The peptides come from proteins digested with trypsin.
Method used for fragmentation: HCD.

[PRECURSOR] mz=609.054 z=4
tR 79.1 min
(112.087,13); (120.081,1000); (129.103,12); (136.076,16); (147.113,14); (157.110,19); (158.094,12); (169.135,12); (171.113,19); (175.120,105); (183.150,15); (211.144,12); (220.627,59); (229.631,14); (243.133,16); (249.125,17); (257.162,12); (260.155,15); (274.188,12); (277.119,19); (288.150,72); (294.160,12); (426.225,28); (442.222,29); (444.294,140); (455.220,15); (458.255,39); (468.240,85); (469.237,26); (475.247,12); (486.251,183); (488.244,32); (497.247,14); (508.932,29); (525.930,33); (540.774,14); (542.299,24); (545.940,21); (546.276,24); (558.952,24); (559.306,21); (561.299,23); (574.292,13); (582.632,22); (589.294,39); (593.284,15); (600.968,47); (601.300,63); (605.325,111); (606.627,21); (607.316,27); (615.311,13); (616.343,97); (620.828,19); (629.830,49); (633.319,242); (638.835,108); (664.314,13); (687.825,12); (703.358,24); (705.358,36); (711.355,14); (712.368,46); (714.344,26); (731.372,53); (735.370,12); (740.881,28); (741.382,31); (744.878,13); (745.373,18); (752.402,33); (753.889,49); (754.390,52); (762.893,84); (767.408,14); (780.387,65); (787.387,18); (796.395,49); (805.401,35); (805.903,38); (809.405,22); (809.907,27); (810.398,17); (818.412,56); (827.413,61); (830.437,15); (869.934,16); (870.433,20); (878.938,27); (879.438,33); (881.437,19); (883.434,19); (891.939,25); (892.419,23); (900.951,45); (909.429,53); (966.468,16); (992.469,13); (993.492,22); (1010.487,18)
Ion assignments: -
Peptide call: unidentified